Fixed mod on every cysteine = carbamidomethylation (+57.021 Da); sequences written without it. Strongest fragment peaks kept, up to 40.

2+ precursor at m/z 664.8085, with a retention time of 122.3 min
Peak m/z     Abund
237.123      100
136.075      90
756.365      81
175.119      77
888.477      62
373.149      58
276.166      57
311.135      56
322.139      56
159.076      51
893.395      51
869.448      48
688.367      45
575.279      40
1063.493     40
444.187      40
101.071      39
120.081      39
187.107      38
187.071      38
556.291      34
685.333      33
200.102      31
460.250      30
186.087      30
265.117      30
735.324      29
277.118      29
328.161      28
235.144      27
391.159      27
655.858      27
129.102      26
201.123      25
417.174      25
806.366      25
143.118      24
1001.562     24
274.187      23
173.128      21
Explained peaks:
* 175.119 = y1
* 556.291 = y4
* 685.333 = y5
* 756.365 = y6
* 869.448 = y7
* 187.071 = b2
* 159.076 = a2
* 120.081 = imm F
* 136.075 = imm Y
Leading candidate: GEDGTLAEFAYR
Probability: 0.95
PTMs: none; Calculated mass: 1327.6044 Da; Share of listed intensity explained: 30%; Cleavages seen: 6 of 11
Likely interfering peptide: TYGLSATGDADTR (2+), giving b2 265.117, y2 276.166, b3 322.139, y7 735.324, y8 806.366, y9 893.395

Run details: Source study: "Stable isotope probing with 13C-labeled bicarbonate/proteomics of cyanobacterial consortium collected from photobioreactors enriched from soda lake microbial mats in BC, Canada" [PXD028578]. Sample origin: Phormidium sp. OSCR. Proteins were proteolysed with trypsin. Instrument: Q Exactive; fragmentation: HCD.